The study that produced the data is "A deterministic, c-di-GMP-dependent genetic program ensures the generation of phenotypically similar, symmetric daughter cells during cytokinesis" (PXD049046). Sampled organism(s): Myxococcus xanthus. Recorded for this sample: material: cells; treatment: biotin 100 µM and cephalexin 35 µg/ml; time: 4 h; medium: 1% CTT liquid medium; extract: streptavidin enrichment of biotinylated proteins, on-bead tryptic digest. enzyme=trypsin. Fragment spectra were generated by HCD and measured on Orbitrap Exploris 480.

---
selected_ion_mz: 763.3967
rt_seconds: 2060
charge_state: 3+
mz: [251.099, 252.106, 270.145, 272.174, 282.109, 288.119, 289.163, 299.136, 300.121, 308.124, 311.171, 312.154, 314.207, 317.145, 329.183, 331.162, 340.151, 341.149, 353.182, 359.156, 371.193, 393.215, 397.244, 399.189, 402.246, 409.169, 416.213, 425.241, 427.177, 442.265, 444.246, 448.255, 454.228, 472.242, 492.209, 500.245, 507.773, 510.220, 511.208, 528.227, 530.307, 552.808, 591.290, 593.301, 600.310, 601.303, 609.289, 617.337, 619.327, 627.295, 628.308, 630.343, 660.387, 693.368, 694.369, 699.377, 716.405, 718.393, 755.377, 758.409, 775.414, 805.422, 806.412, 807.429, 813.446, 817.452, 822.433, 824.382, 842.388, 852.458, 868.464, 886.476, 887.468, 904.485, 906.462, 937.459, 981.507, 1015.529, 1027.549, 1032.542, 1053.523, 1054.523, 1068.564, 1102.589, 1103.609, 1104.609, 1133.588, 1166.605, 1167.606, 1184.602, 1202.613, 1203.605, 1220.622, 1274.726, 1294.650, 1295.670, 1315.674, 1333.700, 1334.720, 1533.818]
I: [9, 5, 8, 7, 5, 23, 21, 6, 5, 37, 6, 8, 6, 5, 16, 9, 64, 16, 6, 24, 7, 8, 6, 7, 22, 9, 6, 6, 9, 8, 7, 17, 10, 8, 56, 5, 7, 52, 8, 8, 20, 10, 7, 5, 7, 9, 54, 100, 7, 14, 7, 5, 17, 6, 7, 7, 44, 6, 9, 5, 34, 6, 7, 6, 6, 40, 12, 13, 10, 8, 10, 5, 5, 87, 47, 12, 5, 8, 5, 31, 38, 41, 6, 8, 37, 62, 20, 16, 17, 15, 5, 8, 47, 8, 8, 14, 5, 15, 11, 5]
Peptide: (pyro)-QVESTVQSLLSTQSTVSQLNR
Reliability: 0.99
Could also be: -
PTMs: cyclisation to pyroglutamate on the N-terminus
Molecular formula: C95H162N28O37
Monoisotopic mass: 2287.1656 Da
Precursor error: +1.2 ppm
Share of listed intensity explained: 52%
Backbone bonds with an ion: 17 of 20
Residues whose order the peaks leave open: Q1-E3, N20-R21
Fragment ions:
289.163 → y_2
299.136 → STQ-H2O internal
311.171 → TVQ-H2O internal
312.154 → a_3
314.207 → SLL internal
317.145 → STQ internal
329.183 → TVQ internal
340.151 → b_3
399.189 → a_4
402.246 → y_3
409.169 → b_4-H2O
416.213 → STVQ internal
427.177 → b_4
442.265 → QSLL internal
507.773 → y_9-H2O++
510.220 → b_5-H2O
511.208 → b_5-NH3
528.227 → b_5
530.307 → y_4
600.310 → y_5-NH3
609.289 → b_6-H2O
617.337 → y_5
627.295 → b_6
699.377 → y_6-NH3
716.405 → y_6
758.409 → y_14-H2O++
817.452 → y_7
822.433 → y_15-H2O++
824.382 → b_8-H2O
842.388 → b_8
886.476 → y_8-H2O
887.468 → y_8-NH3
904.485 → y_8
937.459 → b_9-H2O
1015.529 → y_9-NH3
1032.542 → y_9
1068.564 → b_10
1133.588 → y_10
1202.613 → y_11-H2O
1203.605 → y_11-NH3
1220.622 → y_11
1333.700 → y_12
1533.818 → y_14